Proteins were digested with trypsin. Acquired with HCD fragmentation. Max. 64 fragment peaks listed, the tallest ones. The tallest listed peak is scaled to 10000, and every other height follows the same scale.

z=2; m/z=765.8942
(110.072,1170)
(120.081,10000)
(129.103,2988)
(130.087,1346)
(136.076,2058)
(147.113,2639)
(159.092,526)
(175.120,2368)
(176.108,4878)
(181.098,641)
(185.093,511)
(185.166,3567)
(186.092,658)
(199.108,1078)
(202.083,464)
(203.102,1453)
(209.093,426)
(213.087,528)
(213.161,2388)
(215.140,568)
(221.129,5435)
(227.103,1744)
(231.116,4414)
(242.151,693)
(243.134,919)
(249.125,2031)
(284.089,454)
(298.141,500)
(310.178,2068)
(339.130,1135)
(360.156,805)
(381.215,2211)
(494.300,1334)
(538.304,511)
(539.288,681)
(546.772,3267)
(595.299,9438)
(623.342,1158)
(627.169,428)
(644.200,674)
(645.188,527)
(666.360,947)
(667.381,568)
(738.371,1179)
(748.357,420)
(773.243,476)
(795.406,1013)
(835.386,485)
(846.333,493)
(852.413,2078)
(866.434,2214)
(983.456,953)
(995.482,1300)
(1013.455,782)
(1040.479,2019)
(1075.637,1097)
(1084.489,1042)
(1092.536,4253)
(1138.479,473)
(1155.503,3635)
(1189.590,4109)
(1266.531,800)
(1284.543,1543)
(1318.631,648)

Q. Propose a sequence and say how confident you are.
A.
- VLEPPEAEQYTVR - very high

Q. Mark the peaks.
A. 175.120 (y_1), 538.304 (y_4), 666.360 (y_5), 795.406 (y_6), 866.434 (y_7), 995.482 (y_8), 1092.536 (y_9), 546.772 (y_9++), 1189.590 (y_10), 595.299 (y_10++), 1318.631 (y_11), 213.161 (b_2), 185.166 (a_2), 298.141 (int. PEA), 136.076 (imm. Y)

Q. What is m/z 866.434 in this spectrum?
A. At m/z 866.434 the ion is y_7, which denotes the last 7 residues (AEQYTVR), charge 1+.

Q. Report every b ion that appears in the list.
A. b2.